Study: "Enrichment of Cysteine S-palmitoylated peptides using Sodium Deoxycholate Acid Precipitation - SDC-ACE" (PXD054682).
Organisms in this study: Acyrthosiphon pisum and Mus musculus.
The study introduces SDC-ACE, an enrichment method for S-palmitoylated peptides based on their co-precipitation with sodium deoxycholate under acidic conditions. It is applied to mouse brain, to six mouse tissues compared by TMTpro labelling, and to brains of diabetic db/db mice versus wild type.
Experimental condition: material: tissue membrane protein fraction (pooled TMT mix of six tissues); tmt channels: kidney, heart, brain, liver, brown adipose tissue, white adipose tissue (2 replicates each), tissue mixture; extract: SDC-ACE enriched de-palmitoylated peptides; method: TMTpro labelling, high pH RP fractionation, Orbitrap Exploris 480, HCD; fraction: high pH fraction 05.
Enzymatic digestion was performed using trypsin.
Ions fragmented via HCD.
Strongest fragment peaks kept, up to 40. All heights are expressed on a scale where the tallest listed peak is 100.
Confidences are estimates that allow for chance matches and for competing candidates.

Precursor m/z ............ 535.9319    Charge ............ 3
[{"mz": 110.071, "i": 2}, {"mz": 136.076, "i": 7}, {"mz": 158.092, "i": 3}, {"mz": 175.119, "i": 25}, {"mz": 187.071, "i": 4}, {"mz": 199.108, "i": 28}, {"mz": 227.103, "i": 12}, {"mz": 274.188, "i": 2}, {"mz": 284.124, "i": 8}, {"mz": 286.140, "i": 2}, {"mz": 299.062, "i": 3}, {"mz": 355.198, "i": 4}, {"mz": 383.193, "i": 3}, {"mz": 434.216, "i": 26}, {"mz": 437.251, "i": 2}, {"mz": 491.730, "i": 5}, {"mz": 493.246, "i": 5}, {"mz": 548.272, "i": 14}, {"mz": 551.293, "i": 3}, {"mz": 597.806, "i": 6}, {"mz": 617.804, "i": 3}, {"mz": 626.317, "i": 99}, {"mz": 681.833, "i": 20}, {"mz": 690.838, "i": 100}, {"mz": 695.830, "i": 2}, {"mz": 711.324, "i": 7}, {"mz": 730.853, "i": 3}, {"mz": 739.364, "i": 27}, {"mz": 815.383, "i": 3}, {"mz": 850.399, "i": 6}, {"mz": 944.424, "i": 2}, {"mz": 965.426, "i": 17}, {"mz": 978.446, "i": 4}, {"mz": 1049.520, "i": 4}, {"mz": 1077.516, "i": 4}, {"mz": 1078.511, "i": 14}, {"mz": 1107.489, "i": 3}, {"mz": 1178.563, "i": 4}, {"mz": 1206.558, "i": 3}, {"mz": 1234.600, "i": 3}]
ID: GAPEGVIDRC(+57.02)NYVR
Confidence: firm
Formula: C67H108N22O22S
Fragment annotation: 136.08 = Y immonium, 158.09 = y1-NH3, 175.12 = y1, 187.07 = internal-EG, 199.11 = internal-PE-CO, 227.10 = internal-PE, 274.19 = y2, 284.12 = internal-PEG, 286.14 = internal-EGV, 383.19 = internal-PEGV, 434.22 = y6 2+, 437.25 = y3, 491.73 = y7 2+, 493.25 = b6-H2O, 548.27 = y8 2+, 551.29 = y4, 597.81 = y9 2+, 617.80 = y10-NH3 2+, 626.32 = y10 2+, 681.83 = y11-H2O 2+, 690.84 = y11 2+, 711.32 = y5, 730.85 = y12-NH3 2+, 739.36 = b8, 850.40 = y6-NH3, 965.43 = y7-NH3, 1077.52 = y8-H2O, 1078.51 = y8-NH3, 1234.60 = y10-NH3